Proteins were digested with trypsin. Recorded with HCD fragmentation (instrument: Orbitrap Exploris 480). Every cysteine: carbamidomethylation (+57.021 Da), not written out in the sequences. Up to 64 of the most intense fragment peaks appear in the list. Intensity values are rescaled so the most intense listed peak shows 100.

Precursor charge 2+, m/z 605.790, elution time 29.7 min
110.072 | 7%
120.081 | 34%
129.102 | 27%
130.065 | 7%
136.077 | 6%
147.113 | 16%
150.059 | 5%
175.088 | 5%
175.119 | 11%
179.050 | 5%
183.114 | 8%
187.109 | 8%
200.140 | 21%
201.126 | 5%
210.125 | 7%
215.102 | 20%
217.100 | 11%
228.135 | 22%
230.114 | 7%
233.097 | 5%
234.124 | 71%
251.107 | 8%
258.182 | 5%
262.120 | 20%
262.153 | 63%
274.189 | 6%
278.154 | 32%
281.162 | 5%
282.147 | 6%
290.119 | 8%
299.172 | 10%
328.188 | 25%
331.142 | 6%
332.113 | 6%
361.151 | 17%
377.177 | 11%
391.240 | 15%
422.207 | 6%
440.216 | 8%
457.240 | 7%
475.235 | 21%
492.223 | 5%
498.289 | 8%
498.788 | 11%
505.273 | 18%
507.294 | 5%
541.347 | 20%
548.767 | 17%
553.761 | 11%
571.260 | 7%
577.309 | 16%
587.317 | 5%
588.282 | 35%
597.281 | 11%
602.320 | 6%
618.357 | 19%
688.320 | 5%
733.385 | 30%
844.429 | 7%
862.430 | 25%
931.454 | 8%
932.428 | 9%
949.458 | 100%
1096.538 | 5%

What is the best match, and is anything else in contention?
NFSEDIKDSR
Match probability: 0.99

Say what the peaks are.
120.081 -> imm. F, 175.119 -> y1, 234.124 -> a2, 262.120 -> b2, 262.153 -> y2, 331.142 -> b3-H2O, 377.177 -> y3, 475.235 -> y8 2+, 505.273 -> y4, 548.767 -> y9 2+, 597.281 -> p-NH3 2+, 618.357 -> y5, 733.385 -> y6, 844.429 -> y7-H2O, 862.430 -> y7, 931.454 -> y8-H2O, 932.428 -> y8-NH3, 949.458 -> y8, 1096.538 -> y9

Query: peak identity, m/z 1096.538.
The peak at m/z 1096.538 is y9: the last 9 residues (FSEDIKDSR), charge 1+.